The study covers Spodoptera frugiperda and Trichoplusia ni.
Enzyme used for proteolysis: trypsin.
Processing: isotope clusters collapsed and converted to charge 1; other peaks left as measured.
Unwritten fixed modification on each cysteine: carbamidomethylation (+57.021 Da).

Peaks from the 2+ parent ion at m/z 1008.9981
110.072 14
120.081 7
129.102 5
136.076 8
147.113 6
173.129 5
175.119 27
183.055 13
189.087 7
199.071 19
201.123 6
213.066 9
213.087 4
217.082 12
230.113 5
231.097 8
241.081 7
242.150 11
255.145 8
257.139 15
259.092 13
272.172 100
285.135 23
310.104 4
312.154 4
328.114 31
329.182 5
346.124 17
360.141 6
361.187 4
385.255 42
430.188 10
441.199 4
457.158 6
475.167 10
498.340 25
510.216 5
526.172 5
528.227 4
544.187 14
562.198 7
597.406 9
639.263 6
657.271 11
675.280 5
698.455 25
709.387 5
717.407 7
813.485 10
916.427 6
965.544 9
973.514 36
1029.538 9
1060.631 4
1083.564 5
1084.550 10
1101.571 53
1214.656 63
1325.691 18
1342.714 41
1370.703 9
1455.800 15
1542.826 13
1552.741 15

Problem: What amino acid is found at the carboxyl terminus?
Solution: Arginine, R.

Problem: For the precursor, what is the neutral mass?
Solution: Taking the proton mass 1.00728 off the m/z and then multiplying by 2 gives 2015.982 Da.

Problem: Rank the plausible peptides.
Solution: DTEESLQLQCDTVLLPR
Estimated probability: 99%

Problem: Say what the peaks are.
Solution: y1 (175.119), y2 (272.172), y3 (385.255), y4 (498.340), y5 (597.406), y6 (698.455), y7 (813.485), y8 (973.514), y9 (1101.571), y10 (1214.656), y11 (1342.714), y12 (1455.800), y13 (1542.826), b2 (217.082), b3 (346.124), b4 (475.167), b5 (562.198), b6 (675.280), b8 (916.427), y2-NH3 (255.145), y9-H2O (1083.564), y9-NH3 (1084.550), y11-NH3 (1325.691), b2-H2O (199.071), b3-H2O (328.114), b4-H2O (457.158), b5-H2O (544.187), b6-H2O (657.271), a2 (189.087), internal SL-CO (173.129), internal SL (201.123), internal TE-H2O (213.087), internal TE (231.097), internal EE-H2O (241.081), internal LQ (242.150), internal EE (259.092), internal SLQ (329.182), internal TEE (360.141)

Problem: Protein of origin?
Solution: Nucleolar protein 6 (LOC118273966, A0A9R0EEG6, Spodoptera frugiperda), residues 809 to 825.